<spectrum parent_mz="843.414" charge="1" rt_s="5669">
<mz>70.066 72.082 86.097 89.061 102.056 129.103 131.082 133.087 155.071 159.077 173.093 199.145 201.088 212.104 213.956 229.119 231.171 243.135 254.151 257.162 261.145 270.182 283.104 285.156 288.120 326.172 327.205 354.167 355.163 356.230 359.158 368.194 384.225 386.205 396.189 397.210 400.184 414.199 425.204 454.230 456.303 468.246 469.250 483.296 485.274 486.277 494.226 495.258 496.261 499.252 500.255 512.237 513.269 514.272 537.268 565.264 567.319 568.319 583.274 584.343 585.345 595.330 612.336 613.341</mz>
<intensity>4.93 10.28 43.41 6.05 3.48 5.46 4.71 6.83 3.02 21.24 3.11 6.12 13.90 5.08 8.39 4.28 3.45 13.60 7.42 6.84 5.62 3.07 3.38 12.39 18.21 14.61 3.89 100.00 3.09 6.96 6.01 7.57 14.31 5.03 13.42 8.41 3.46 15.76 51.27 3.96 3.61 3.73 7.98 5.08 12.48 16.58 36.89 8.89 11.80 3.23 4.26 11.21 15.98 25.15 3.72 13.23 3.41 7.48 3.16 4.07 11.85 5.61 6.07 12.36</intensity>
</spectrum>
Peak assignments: [(261.145, "y2 +EL"), (354.167, "b3 +[-17.0265]-QEL"), (425.204, "b4 +A"), (512.237, "b5 +S"), (583.274, "b6 +A"), (243.135, "y2-H2O"), (494.226, "b5-H2O"), (565.264, "b6-H2O"), (326.172, "a3"), (397.210, "a4"), (288.120, "internal-SAE"), (359.158, "internal-ASAE"), (86.097, "Imm-L/I"), (102.056, "Imm-E")]
Plausible peptides:
1) [-17.0265]-QELASAEL (99%)
PTMs: cyclisation to pyroglutamate on the N-terminus; Molecular formula: C36H58N8O15; Explained intensity: 46%; Bonds covered: 4 of 7; Organism: Homo sapiens

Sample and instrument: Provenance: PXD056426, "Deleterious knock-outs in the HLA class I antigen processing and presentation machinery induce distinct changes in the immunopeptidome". In terms of species, the sample is from Homo sapiens. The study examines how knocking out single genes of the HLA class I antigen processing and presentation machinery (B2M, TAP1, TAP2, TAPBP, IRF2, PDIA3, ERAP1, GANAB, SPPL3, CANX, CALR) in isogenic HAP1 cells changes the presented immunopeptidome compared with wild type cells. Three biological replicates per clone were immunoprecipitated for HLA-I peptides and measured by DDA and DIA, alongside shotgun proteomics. Sample conditions: strain: HAP1; material: cultured cells; extract: HLA class I immunopeptides (W6/32 immunoprecipitation). Note that the peptides were measured with no protease digestion. Tandem mass spectra were obtained on Q Exactive HF by means of HCD fragmentation.